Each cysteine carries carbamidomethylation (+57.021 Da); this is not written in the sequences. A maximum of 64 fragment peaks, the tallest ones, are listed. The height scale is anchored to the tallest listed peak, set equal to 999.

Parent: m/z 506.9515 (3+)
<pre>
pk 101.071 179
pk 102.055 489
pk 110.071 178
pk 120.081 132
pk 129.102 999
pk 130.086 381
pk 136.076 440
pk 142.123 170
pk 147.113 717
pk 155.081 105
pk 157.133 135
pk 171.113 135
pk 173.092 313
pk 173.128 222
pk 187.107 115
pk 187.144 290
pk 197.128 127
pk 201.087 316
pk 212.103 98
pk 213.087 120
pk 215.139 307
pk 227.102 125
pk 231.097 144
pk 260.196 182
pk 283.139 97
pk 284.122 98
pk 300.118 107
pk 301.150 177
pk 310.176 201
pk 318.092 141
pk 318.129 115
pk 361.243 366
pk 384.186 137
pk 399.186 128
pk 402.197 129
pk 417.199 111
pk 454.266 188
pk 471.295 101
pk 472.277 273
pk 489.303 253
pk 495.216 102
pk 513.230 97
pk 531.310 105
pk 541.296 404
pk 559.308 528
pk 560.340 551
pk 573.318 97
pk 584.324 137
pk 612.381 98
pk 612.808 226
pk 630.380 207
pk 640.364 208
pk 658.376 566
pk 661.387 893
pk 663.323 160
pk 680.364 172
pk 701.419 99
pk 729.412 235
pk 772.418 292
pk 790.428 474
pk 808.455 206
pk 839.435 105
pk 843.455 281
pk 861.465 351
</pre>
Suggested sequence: KITESVAETAQTIK (99%)
PTMs: none
Theoretical neutral mass: 1517.8301 Da
Intensity explained: 77%
Organism: Homo sapiens
Interpreted peaks:
<pre>
pk 101.071 179 <immonium Q>
pk 102.055 489 <immonium E>
pk 110.071 178 <?>
pk 120.081 132 <?>
pk 129.102 999 <y1-H2O>
pk 130.086 381 <y1-NH3>
pk 136.076 440 <?>
pk 142.123 170 <?>
pk 147.113 717 <y1>
pk 155.081 105 <int TA-H2O>
pk 157.133 135 <?>
pk 171.113 135 <int VA>
pk 173.092 313 <int TA>
pk 173.128 222 <?>
pk 187.107 115 <int SV>
pk 187.144 290 <int IT-CO>
pk 197.128 127 <int IT-H2O>
pk 201.087 316 <int AE>
pk 212.103 98 <?>
pk 213.087 120 <int TE-H2O>
pk 215.139 307 <int IT>
pk 227.102 125 <?>
pk 231.097 144 <int TE>
pk 260.196 182 <y2>
pk 283.139 97 <int TAQ-H2O>
pk 284.122 98 <?>
pk 300.118 107 <int TES-H2O>
pk 301.150 177 <int TAQ>
pk 310.176 201 <?>
pk 318.092 141 <?>
pk 318.129 115 <int TES>
pk 361.243 366 <y3>
pk 384.186 137 <?>
pk 399.186 128 <?>
pk 402.197 129 <int TAQT>
pk 417.199 111 <int TESV>
pk 454.266 188 <b4-H2O>
pk 471.295 101 <y4-H2O>
pk 472.277 273 <b4>
pk 489.303 253 <y4>
pk 495.216 102 <?>
pk 513.230 97 <?>
pk 531.310 105 <a5>
pk 541.296 404 <b5-H2O>
pk 559.308 528 <b5>
pk 560.340 551 <y5>
pk 573.318 97 <?>
pk 584.324 137 <?>
pk 612.381 98 <?>
pk 612.808 226 <?>
pk 630.380 207 <a6>
pk 640.364 208 <b6-H2O>
pk 658.376 566 <b6>
pk 661.387 893 <y6>
pk 663.323 160 <?>
pk 680.364 172 <?>
pk 701.419 99 <a7>
pk 729.412 235 <b7>
pk 772.418 292 <y7-H2O>
pk 790.428 474 <y7>
pk 808.455 206 <?>
pk 839.435 105 <?>
pk 843.455 281 <y8-H2O>
pk 861.465 351 <y8>
</pre>

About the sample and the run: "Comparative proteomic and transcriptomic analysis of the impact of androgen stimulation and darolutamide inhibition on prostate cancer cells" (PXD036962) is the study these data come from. The biological source of the sample is Homo sapiens. Experimental condition: strain: VCaP; material: prostate cancer cell line. Proteins were cut into peptides with trypsin. Spectra from Q Exactive Plus, fragmentation method HCD.